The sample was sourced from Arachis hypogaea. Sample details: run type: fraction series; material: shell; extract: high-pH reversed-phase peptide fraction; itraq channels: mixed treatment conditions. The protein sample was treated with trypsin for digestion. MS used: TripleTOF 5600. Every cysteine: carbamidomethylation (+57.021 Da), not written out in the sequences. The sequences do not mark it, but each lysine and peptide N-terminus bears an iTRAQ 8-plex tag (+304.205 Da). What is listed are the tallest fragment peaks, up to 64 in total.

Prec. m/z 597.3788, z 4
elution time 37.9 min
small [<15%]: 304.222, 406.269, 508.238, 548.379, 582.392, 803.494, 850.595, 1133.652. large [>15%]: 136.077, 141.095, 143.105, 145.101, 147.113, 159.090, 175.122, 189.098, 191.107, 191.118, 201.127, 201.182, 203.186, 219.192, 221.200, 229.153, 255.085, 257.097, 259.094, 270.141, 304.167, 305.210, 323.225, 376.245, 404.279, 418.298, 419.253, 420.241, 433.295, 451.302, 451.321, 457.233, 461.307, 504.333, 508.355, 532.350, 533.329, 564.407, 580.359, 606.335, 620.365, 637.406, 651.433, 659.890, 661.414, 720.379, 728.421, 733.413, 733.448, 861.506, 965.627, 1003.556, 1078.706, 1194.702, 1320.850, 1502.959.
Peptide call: LKDILEISNTSLK [99%]
Molecular formula: C86[13C]21H188N25[15N]3O31
Precursor mass error: +10.5 ppm
Bond coverage: 8 of 12
Measured neutral mass: 2385.486 Da
Stretches of unproven order: L5-E6, I7-T10
Peak annotations:
b1	418.298
y1	451.321
y2	564.407
y3	651.433
b2	850.595
b3	965.627
b4	1078.706
b6	1320.850
b8-H2O	1502.959